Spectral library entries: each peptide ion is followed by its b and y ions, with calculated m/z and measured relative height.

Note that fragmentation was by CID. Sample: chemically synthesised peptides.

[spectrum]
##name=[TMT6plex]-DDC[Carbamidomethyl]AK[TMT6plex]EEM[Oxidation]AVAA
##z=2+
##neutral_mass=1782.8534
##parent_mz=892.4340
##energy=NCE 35
# mz,I(rel),annotation
345.197,7,b1
460.224,13,b2
589.300,9,b6²⁺
620.255,2,b3
653.821,16,b7²⁺
691.292,2,b4
720.339,5,y11²⁺
727.339,11,b8²⁺
762.857,40,b9²⁺
812.392,100,b10²⁺
847.910,79,b11²⁺
1048.550,3,b5
1093.576,2,y8
1164.613,2,y9
1177.592,2,b6
1306.635,3,b7
1324.644,6,y10
1439.671,4,y11

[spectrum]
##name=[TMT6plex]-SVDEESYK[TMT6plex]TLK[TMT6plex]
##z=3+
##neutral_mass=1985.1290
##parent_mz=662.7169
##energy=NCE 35
# mz,I(rel),annotation
317.202,5,b1
376.276,18,y1
416.271,7,b2
474.336,10,y4²⁺
489.360,11,y2
531.298,60,b3
555.868,10,y5²⁺
590.407,19,y3
599.384,49,y6²⁺
698.872,17,b8²⁺
728.427,100,y8²⁺
749.396,7,b9²⁺
785.940,17,y9²⁺
789.383,20,b5
805.938,19,b10²⁺
835.474,15,y10²⁺
876.415,6,b6
947.665,3,y4
1039.478,4,b7
1197.761,1,y6

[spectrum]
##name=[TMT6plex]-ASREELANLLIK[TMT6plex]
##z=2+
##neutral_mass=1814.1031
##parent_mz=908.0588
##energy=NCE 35
# mz,I(rel),annotation
301.207,6,b1
376.276,100,y1
388.239,5,b2
450.808,2,y6²⁺
458.258,1,b6²⁺
489.360,48,y2
493.777,2,b7²⁺
544.340,12,b3
550.799,23,b8²⁺
602.444,35,y3
607.341,45,b9²⁺
636.392,1,y9²⁺
663.883,54,b10²⁺
673.383,18,b4
714.443,6,y10²⁺
715.528,22,y4
720.425,23,b11²⁺
757.959,14,y11²⁺
802.426,47,b5
829.571,72,y5
900.608,12,y6
915.510,6,b6
986.547,15,b7
1013.692,48,y7
1100.590,24,b8
1142.735,16,y8
1213.674,26,b9
1271.777,16,y9
1326.758,52,b10
1427.878,2,y10
1439.842,81,b11
1514.910,3,y11

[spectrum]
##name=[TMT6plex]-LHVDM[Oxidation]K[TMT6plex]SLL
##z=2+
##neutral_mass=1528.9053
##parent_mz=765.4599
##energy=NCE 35
# mz,I(rel),annotation
343.254,33,b1
480.313,22,b2
579.382,22,b3
594.336,22,y8²⁺
599.855,11,b6²⁺
643.371,22,b7²⁺
694.409,100,b4
699.913,78,b8²⁺
836.511,56,y5
951.538,22,y6
1050.607,11,y7
1187.666,22,y8

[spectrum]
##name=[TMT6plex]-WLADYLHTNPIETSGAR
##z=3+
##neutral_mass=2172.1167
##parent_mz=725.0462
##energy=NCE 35
# mz,I(rel),annotation
303.178,1,y3
367.196,2,y7²⁺
390.210,3,y4
416.250,8,b1
472.743,2,y9²⁺
491.257,18,y5
523.267,4,y10²⁺
529.334,4,b2
564.806,48,b7²⁺
591.797,29,y11²⁺
600.371,9,b3
615.329,45,b8²⁺
620.300,16,y6
648.339,5,y12²⁺
672.351,42,b9²⁺
715.398,67,b4
729.870,6,y13²⁺
733.384,8,y7
777.419,8,b11²⁺
787.384,3,y14²⁺
822.902,5,y15²⁺
830.437,100,y8
841.941,9,b12²⁺
878.461,33,b5
879.444,15,y16²⁺
892.464,2,b13²⁺
935.980,1,b14²⁺
944.480,47,y9
964.491,7,b15²⁺
991.545,65,b6
1000.010,17,b16²⁺
1045.527,46,y10
1128.604,4,b7
1182.586,9,y11
1229.652,1,b8
1295.670,1,y12

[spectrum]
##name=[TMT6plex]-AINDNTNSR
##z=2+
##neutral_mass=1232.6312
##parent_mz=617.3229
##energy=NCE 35
# mz,I(rel),annotation
175.119,2,y1
239.124,2,y4²⁺
262.151,2,y2
301.207,15,b1
353.659,1,y6²⁺
376.194,10,y3
414.291,10,b2
477.242,1,y4
528.334,9,b3
591.284,100,y5
643.361,83,b4
706.311,4,y6
757.404,8,b5
820.354,14,y7
858.452,8,b6
933.438,11,y8
972.495,7,b7
1059.527,9,b8

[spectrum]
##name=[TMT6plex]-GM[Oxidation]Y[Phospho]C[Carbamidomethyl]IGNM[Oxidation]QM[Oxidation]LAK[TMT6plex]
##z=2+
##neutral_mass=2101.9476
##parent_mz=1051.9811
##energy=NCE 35
# mz,I(rel),annotation
376.276,100,y1
434.227,9,b2
447.313,72,y2
560.397,46,y3
577.299,1,y8²⁺
633.841,4,y9²⁺
677.257,17,b3
707.432,19,y4
713.856,2,y10²⁺
835.491,37,y5
837.287,24,b4
950.371,87,b5
982.526,28,y6
1007.393,53,b6
1096.569,21,y7
1121.436,42,b7
1153.591,89,y8
1266.675,16,y9
1268.471,21,b8
1396.530,25,b9
1426.705,12,y10
1543.565,17,b10
1656.649,23,b11
1669.735,4,y11
1727.686,70,b12
1816.771,8,y12

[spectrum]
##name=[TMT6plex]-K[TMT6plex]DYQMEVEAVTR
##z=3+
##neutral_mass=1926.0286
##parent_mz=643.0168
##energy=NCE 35
# mz,I(rel),annotation
276.167,2,y2
288.161,1,y5²⁺
294.218,4,b1²⁺
351.731,96,b2²⁺
375.235,2,y3
402.217,2,y7²⁺
433.263,15,b3²⁺
446.272,32,y4
497.292,38,b4²⁺
531.766,1,y9²⁺
562.812,30,b5²⁺
575.315,16,y5
587.428,3,b1
613.298,22,y10²⁺
627.334,79,b6²⁺
674.383,25,y6
676.868,29,b7²⁺
702.455,7,b2
741.389,100,b8²⁺
776.908,85,b9²⁺
803.426,19,y7
826.442,20,b10²⁺
865.518,4,b3
876.966,22,b11²⁺
934.466,18,y8
993.577,3,b4
1062.525,6,y9
1225.588,35,y10
1253.660,1,b6
1340.615,3,y11
1352.728,1,b7

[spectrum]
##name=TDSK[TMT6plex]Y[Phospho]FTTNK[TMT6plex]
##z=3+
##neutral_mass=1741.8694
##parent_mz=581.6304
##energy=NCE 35
# mz,I(rel),annotation
217.082,4,b2
296.187,4,y3²⁺
304.114,2,b3
331.190,3,b4²⁺
346.711,4,y4²⁺
376.276,50,y1
420.245,9,y5²⁺
452.704,36,b5²⁺
490.319,78,y2
526.239,94,b6²⁺
541.760,13,y6²⁺
591.366,100,y3
627.286,24,b8²⁺
661.372,9,b4
684.308,16,b9²⁺
692.414,93,y4
720.389,10,y7²⁺
763.905,10,y8²⁺
821.418,3,y9²⁺
839.482,16,y5
904.401,12,b5
1051.470,7,b6
1082.512,1,y6
1152.518,2,b7

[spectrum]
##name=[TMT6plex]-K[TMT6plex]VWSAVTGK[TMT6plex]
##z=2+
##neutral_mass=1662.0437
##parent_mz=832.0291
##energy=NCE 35
# mz,I(rel),annotation
376.276,17,y1
433.297,34,y2
480.308,3,b4²⁺
515.826,10,b5²⁺
534.345,64,y3
565.360,6,b6²⁺
587.428,100,b1
615.884,6,b7²⁺
633.413,30,y4
644.395,4,b8²⁺
686.497,58,b2
704.450,28,y5
791.482,53,y6
872.576,32,b3
959.608,28,b4
977.562,82,y7
1030.645,37,b5
1076.630,83,y8
1129.713,51,b6
1230.761,27,b7
1287.782,12,b8

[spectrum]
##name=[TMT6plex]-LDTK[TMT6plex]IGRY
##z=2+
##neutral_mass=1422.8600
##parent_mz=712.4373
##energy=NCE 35
# mz,I(rel),annotation
338.182,1,y2
343.254,11,b1
395.204,5,y3
433.276,2,y5²⁺
458.281,68,b2
483.800,65,y6²⁺
508.288,10,y4
515.339,5,b5²⁺
541.314,11,y7²⁺
543.850,5,b6²⁺
559.329,4,b3
621.900,100,b7²⁺
865.546,6,y5
916.587,9,b4
966.593,63,y6
1029.671,6,b5
1081.620,11,y7
1086.692,4,b6

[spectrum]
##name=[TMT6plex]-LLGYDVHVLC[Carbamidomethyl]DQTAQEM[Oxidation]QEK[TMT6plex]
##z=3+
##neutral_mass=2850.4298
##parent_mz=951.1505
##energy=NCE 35
# mz,I(rel),annotation
343.254,27,b1
376.276,80,y1
456.338,20,b2
505.318,27,y2
513.360,7,b3
563.827,40,b8²⁺
605.303,13,y8²⁺
620.369,27,b9²⁺
633.377,27,y3
669.332,7,y9²⁺
676.423,20,b4
726.846,13,y10²⁺
757.897,20,b11²⁺
780.412,47,y4
791.450,100,b5
806.861,13,y11²⁺
863.403,73,y12²⁺
872.451,40,b13²⁺
890.518,67,b6
907.969,87,b14²⁺
909.455,80,y5
912.937,27,y13²⁺
971.998,33,b15²⁺
981.467,27,y14²⁺
1027.577,40,b7
1031.001,33,y15²⁺
1036.520,53,b16²⁺
1037.513,53,y6
1088.514,13,y16²⁺
1108.551,53,y7
1110.037,33,b17²⁺
1126.646,33,b8
1170.046,13,y17²⁺
1174.067,13,b18²⁺
1198.557,13,y18²⁺
1209.598,33,y8
1238.588,20,b19²⁺
1239.730,40,b9
1255.099,13,y19²⁺
1337.657,20,y9
1452.684,13,y10
1514.787,7,b11
1612.714,13,y11
1725.798,20,y12
1743.894,27,b13